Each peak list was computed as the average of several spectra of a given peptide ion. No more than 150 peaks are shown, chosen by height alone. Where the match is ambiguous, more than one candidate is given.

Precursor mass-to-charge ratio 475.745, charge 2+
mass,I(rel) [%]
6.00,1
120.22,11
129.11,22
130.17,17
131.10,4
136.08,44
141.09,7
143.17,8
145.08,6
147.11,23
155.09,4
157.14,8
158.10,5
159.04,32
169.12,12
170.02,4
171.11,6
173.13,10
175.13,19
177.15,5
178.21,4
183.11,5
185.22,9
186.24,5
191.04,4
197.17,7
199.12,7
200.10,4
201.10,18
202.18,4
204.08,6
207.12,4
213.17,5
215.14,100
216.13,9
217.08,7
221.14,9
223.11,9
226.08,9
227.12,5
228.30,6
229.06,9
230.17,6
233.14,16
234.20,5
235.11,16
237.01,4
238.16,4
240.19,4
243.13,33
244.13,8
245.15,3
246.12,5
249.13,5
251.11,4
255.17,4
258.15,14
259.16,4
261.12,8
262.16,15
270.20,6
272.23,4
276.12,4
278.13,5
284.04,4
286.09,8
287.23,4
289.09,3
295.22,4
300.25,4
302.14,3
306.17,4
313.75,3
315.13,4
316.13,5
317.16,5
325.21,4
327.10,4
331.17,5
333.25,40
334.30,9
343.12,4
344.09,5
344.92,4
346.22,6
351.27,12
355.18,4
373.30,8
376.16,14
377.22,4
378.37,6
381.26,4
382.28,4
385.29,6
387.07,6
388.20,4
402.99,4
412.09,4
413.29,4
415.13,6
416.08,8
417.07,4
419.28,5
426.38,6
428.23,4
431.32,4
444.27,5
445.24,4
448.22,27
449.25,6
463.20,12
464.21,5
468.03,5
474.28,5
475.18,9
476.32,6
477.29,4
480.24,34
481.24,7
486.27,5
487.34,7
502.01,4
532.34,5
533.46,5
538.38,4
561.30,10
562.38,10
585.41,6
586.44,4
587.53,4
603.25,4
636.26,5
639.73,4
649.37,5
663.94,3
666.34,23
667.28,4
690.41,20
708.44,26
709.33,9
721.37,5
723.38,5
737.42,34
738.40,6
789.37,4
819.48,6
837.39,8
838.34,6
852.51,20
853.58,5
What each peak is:
* 120.22 = F immonium
* 129.11 = y1-H2O
* 147.11 = y1
* 215.14 = a2
* 243.13 = b2
* 262.16 = y2
* 316.13 = y3-NH3
* 333.25 = y3
* 448.22 = y4
* 449.25 = y4 13C
* 561.30 = y5
* 708.44 = y6
* 709.33 = y6 13C
* 837.39 = y7
Putative peptide: LEFLDADK, probability 99%
Intensity explained: 26% | Order not fixed by the main ion series: none

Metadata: The origin of the sample is Zea mays. The peptide ions were fragmented by HCD. Low-resolution MS/MS; allow 0.5 m/z on fragment masses.